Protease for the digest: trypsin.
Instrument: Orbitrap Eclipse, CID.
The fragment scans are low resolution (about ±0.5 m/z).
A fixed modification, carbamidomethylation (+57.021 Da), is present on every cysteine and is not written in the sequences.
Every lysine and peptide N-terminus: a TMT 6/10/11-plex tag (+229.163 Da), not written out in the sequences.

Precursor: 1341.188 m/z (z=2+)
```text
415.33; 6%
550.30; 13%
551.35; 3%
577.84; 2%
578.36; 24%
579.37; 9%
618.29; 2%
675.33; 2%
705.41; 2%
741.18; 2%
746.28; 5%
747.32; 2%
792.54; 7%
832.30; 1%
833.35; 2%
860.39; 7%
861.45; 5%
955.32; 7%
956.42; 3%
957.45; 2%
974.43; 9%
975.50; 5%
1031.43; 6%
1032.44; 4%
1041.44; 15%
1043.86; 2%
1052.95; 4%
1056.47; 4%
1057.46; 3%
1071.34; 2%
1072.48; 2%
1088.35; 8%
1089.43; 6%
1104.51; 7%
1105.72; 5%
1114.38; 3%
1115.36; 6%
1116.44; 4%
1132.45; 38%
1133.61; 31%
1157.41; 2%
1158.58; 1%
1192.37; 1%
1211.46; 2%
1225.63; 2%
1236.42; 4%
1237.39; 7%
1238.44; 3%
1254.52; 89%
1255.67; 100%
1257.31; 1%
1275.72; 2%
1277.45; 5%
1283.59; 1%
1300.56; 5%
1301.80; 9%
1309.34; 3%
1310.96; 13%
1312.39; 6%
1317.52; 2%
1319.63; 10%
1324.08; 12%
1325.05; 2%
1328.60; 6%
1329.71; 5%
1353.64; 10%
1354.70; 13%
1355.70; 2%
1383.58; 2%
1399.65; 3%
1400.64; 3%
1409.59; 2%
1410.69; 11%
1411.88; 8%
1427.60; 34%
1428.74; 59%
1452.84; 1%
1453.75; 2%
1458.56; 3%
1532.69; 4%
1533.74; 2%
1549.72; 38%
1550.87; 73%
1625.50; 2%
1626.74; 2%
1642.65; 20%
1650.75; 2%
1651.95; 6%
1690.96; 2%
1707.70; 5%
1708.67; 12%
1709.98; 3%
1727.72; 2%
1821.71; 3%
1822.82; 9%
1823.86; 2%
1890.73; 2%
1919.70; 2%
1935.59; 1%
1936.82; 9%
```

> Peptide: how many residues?
It contains 24 residues.

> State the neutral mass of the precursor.
Taking the proton mass 1.00728 off the m/z and then multiplying by 2 gives 2680.361 Da.

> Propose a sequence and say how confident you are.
{"QGYPANNGTPVVPTTYSSSVSGIR": "99%"}

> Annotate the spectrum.
ion	m/z
a3	550.30
b3	578.36
b3 iso1	579.37
y6	618.29
y7	705.41
b5	746.28
b5 iso1	747.32
b6	860.39
b6 iso1	861.45
y9	955.32
b7	974.43
b7 iso1	975.50
b8	1031.43
b8 iso1	1032.44
y10	1056.47
y10 iso1	1057.46
a9	1104.51
b9-H2O	1114.38
b9-NH3	1115.36
b9-NH3 iso1	1116.44
b9	1132.45
b9 iso1	1133.61
b10-H2O	1211.46
y12	1254.52
a11	1300.56
b11	1328.60
b11 iso1	1329.71
y13	1353.64
a12	1399.65
b12-H2O	1409.59
b12-NH3	1410.69
b12-NH3 iso1	1411.88
b12	1427.60
y15-NH3	1532.69
y15-NH3 iso1	1533.74
y15	1549.72
y16	1650.75
y17	1707.70
b15-H2O	1708.67
y18	1821.71

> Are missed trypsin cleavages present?
There are none.

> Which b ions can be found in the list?
b3, b5, b6, b7, b8, b9, b11 and b12.